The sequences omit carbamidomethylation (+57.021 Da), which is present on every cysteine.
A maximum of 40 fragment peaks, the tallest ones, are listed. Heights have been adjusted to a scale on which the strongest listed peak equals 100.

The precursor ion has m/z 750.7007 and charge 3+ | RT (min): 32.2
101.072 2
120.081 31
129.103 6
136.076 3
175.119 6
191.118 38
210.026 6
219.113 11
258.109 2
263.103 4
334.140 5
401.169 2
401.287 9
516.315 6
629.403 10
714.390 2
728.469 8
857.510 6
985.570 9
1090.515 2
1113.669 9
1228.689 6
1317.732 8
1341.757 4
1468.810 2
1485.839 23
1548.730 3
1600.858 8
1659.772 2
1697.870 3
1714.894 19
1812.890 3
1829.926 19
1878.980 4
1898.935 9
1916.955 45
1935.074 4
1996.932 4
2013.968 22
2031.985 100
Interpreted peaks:
175.119,y(1)
401.287,y(3)
516.315,y(4)
629.403,y(5)
728.469,y(6)
857.510,y(7)
985.570,y(8)
1113.669,y(9)
1228.689,y(10)
1485.839,y(13)
1600.858,y(14)
1714.894,y(15)
1829.926,y(16)
1916.955,y(17)
2031.985,y(18)
219.113,b(2)
334.140,b(3)
1468.810,y(13)-NH3
1697.870,y(15)-NH3
1812.890,y(16)-NH3
1898.935,y(17)-H2O
2013.968,y(18)-H2O
191.118,a(2)
258.109,int QE
263.103,int FD
101.072,immonium Q
120.081,immonium F
Leading candidate: AFDSDNDGSLDKQEVLDLLR
Estimated confidence: 99%
Next best: none in contention
Calculated monoisotopic mass: 2249.0812 Da
Precursor mass error: -0.4 ppm
Matched intensity: 89%
Source protein: EF hand domain containing protein (ACA1_364690, L8GP75)
Organism: Acanthamoeba castellanii

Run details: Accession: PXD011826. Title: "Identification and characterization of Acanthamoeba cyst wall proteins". The sample analysed here came from Acanthamoeba castellanii str. Neff. Proteomic identification of cyst wall proteins of Acanthamoeba castellanii from purified mature cyst walls. Biological replicates were digested in solution or in gel with trypsin or chymotrypsin and analysed by LC-MS/MS to identify lectin families. For digestion, trypsin was used.